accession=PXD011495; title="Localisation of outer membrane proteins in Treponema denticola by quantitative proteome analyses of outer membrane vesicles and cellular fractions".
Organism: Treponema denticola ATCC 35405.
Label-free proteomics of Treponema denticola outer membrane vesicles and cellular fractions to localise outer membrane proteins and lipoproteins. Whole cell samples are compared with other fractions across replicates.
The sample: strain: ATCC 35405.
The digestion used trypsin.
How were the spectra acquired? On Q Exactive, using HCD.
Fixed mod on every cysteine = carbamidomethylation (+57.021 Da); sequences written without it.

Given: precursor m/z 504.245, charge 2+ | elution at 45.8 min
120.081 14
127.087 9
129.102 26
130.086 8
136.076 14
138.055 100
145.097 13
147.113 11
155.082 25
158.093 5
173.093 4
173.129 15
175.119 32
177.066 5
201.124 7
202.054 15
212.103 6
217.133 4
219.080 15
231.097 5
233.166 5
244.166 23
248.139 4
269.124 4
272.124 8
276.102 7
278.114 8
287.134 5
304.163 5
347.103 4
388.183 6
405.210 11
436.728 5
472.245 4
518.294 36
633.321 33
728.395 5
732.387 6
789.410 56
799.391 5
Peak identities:
y1 +R 175.12
y2 +E 304.16
y3 +T 405.21
y4 +L 518.29
y5 +D 633.32
y6 +V 732.39
y7 +G 789.41
b2 +AM[+15.9949] 219.08
b3 +G 276.10
y1-NH3 158.09
y2-NH3 287.13
y3-NH3 388.18
b2-CH4SO 155.08
b3-CH4SO 212.10
precursor-CH4SO^2+ 472.25
int GVD 272.12
Sequence: AM[+15.9949]GVDLTER, probability 99%
Elemental formula: C40H70N12O16S
Theoretical neutral mass: 1006.4753 Da
Bond coverage: 7 of 8
Organism: Treponema denticola
Measured neutral mass: 1006.475 Da